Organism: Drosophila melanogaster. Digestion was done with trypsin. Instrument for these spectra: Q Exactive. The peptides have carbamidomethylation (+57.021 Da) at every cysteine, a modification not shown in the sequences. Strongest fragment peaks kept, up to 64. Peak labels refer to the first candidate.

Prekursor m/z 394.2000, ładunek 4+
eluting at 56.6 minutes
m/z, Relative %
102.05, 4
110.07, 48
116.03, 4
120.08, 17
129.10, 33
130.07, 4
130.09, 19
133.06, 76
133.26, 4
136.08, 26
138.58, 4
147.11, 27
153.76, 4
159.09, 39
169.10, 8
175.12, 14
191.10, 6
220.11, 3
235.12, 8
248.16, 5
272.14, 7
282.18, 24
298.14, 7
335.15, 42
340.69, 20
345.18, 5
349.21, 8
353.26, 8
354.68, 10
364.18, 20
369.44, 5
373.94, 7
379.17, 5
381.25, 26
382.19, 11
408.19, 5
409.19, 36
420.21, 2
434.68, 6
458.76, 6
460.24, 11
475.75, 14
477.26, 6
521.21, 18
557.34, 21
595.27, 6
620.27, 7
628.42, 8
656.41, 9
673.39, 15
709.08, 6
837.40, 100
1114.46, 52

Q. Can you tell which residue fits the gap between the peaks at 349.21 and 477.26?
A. The gap amounts to 128.05; the matching residue is glutamine (Q) at residue mass 128.06.

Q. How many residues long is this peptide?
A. 12 amino acid residues.

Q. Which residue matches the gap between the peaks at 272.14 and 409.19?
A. Gap: 137.05 | Match: histidine (H) | Residue mass: 137.06

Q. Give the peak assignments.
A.
| m/z | ion |
|---|---|
| 102.05 | E immonium |
| 110.07 | H immonium |
| 129.10 | y1-H2O |
| 130.09 | y1-NH3 |
| 147.11 | y1 |
| 159.09 | W immonium |
| 248.16 | y2 |
| 272.14 | b2 |
| 298.14 | b4++ |
| 349.21 | y3 |
| 354.68 | b5++ |
| 409.19 | b3 |
| 460.24 | y4-NH3 |
| 475.75 | b7++ |
| 477.26 | y4 |
| 595.27 | b4 |
| 837.40 | b6 |

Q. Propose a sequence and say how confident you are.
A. DRHWIELM[+15.9949]QTTK (very strong, 99%)

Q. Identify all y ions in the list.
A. y1, y2, y3 and y4.